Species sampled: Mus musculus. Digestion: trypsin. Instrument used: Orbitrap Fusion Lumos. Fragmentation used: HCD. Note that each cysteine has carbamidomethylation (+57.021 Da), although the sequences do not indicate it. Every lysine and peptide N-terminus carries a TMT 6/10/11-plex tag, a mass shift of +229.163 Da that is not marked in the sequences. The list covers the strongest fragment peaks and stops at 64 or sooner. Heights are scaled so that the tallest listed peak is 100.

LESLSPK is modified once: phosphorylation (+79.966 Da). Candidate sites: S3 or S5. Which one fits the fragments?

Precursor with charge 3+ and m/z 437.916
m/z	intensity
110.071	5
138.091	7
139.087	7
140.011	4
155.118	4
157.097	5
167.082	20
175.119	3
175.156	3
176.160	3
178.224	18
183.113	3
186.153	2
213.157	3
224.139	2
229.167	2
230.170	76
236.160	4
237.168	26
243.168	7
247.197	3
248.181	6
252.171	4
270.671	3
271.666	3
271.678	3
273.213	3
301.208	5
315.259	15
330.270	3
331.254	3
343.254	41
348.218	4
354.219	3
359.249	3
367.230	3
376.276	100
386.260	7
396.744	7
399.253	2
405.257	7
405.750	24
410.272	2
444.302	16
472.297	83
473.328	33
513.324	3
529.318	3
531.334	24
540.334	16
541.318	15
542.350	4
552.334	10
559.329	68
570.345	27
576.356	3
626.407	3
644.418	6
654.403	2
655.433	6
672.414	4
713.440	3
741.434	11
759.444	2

On the basis of b3 at 559.329 and b4 at 672.414, the site that fits is S5, not S3. The modification resides on S5; written in full, LESLS[Phospho]PK.

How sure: high
Ion assignments: 376.276 y1; 472.297 b2; 230.170 tag ion; 559.329 b3; 343.254 b1; 473.328 y2; 237.168 y2++; 531.334 a3; 444.302 a2; 315.259 a1; 541.318 b3-H2O; 741.434 b5-H3PO4; 405.257 parent-H3PO4+++; 644.418 a4; 655.433 y4-H3PO4; 672.414 b4; 542.350 y3-H3PO4; 359.249 y1-NH3; 271.678 y3-H3PO4++; 654.403 b4-H2O